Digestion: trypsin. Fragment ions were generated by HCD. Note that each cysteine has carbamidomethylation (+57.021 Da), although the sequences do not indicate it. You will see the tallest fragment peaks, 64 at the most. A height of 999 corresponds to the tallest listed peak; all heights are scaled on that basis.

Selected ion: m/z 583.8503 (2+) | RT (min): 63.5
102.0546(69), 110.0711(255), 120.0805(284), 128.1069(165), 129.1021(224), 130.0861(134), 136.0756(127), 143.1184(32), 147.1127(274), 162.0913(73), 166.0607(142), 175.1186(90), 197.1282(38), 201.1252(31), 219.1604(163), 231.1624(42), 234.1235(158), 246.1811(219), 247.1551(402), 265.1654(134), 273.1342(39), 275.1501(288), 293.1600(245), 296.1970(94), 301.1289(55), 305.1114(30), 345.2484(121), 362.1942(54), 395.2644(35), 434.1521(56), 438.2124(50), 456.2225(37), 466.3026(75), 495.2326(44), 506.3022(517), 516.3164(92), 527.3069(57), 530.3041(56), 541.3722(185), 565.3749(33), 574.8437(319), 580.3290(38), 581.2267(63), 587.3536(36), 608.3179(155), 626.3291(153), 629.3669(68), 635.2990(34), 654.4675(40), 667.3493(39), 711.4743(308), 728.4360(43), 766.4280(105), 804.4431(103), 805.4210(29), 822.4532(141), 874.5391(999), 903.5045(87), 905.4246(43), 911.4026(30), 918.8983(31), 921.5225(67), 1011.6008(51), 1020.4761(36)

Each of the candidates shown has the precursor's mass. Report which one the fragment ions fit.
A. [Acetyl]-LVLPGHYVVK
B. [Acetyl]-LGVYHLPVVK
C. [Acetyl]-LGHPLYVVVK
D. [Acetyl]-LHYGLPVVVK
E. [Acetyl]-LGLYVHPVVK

[Acetyl]-LHYGLPVVVK (D). Looking at matched b and y ions, we get 7 for A, 7 for B, 8 for C, 14 for D and 7 for E.

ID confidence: 99%
Interpreted peaks: immonium H = 110.0711, a1 = 128.1069, y1-H2O = 129.1021, y1-NH3 = 130.0861, immonium Y = 136.0756, y1 = 147.1127, int(PV) = 197.1282, y2 = 246.1811, a2 = 265.1654, int(HY-CO) = 273.1342, b2-H2O = 275.1501, b2 = 293.1600, int(PVV) = 296.1970, int(HY) = 301.1289, y3 = 345.2484, b6²⁺ = 362.1942, int(PVVV) = 395.2644, b3-H2O = 438.2124, b3 = 456.2225, b4-H2O = 495.2326, y9²⁺ = 506.3022, y5 = 541.3722, p-H2O²⁺ = 574.8437, b5-H2O = 608.3179, b5 = 626.3291, y7 = 711.4743, b7-H2O = 804.4431, b7 = 822.4532, y8 = 874.5391, b8-H2O = 903.5045, b8 = 921.5225, y9 = 1011.6008